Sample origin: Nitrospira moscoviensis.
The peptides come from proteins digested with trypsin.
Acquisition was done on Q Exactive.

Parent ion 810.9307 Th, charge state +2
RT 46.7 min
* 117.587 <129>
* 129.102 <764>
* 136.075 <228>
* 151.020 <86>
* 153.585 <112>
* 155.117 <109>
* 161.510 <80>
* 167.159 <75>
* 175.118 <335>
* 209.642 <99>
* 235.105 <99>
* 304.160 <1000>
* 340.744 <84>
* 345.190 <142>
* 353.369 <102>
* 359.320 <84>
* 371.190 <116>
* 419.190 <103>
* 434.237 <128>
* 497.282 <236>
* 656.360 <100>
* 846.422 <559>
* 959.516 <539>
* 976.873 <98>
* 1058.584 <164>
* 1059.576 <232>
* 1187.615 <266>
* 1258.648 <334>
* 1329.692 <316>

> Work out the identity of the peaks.
immonium Y 136.08, y1 175.12, internal YA 235.11, y2 304.16, b3-H2O 345.19, internal AAEV 371.19, y3 419.19, b4 434.24, y12-H2O++ 656.36, y7 846.42, y8 959.52, y9 1058.58, y10 1187.62, y11 1258.65, y12 1329.69

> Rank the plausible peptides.
  KYAAEVLGELKDER (firm)

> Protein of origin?
HEAT repeat domain-containing protein (NITMOv2_4495, A0A0K2GJ17), residues 117 to 130.

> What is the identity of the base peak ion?
The peak at m/z 304.160 is y2: the last 2 residues (ER), charge 1+.